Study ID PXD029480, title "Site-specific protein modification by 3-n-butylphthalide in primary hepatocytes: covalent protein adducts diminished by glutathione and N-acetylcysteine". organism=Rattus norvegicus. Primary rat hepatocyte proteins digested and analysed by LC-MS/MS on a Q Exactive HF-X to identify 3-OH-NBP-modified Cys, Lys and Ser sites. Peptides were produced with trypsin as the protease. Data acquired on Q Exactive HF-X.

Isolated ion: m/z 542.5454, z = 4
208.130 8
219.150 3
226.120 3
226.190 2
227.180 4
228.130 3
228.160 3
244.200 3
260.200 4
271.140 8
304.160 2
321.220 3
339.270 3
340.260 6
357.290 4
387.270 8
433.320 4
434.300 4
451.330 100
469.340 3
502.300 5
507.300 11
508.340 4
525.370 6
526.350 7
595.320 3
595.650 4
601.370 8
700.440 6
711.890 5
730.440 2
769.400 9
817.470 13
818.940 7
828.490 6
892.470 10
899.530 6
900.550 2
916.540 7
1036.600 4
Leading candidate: INGVFVDKEEHAQVVDLVR
Confidence in the match: high
Chemical formula: C96H155N27O30
Share of listed intensity explained: 30%
Bond coverage: 12 of 18
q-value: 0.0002
Protein: Na(+)/H(+) exchange regulatory cofactor NHE-RF3 (Pdzk1, Q9JJ40)
Location: 58-76
Measured neutral mass: 2166.152 Da
Order taken from the database: I1-N2, G3-V4, K8-E10, L17-R19
Fragment ions: {"228.130": "b2", "271.140": "int NGV", "387.270": "y3", "502.300": "y4", "595.320": "y15+++", "595.650": "y15+++ isotope", "601.370": "y5", "700.440": "y6", "711.890": "y12++", "769.400": "y13++", "818.940": "y14++", "828.490": "y7", "892.470": "y15++", "899.530": "y8", "1036.600": "y9"}